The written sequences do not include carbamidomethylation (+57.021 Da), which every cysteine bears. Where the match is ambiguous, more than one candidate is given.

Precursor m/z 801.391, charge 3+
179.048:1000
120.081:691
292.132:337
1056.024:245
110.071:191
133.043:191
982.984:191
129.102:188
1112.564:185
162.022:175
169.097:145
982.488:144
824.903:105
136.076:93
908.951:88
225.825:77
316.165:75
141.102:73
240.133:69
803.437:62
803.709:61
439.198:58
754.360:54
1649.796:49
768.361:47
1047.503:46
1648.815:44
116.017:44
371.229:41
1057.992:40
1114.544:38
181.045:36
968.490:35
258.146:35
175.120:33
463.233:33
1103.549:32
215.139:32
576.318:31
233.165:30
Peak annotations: 179.048 [y(1)], 120.081 [imm F], 292.132 [y(2)], 1056.024 [b(17) 2+], 110.071 [imm H], 133.043 [imm C(cam)], 982.984 [b(16) 2+ isotope], 1112.564 [b(18) 2+], 169.097 [int PA], 982.488 [b(16) 2+], 824.903 [b(13) 2+], 136.076 [imm Y], 908.951 [b(15) 2+], 316.165 [int PAF], 141.102 [int PA-CO], 240.133 [b(2)-H2O], 439.198 [y(3)], 754.360 [y(6)], 768.361 [b(12) 2+], 1047.503 [b(17)-NH3 2+], 1648.815 [b(13)], 371.229 [b(3)], 258.146 [b(2)], 463.233 [int PAFF], 1103.549 [b(9)-H2O], 215.139 [int LT], 576.318 [int PAFFL]
Hits:
  EKLTELMFEHYNIPAFFLC, probability 0.90
Modified residues: only the fixed ones
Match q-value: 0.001
Measured neutral mass: 2401.151 Da
Specificity: one end was not made by the enzyme

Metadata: The biological source of the sample is Homo sapiens. Conditions of this sample: strain: Expi293F; material: purified recombinant PBAF complex bound to acetylated nucleosome; treatment: DSS cross-linking with ADP-BeF3. The proteins were cleaved with trypsin. Measured on Q Exactive (HCD).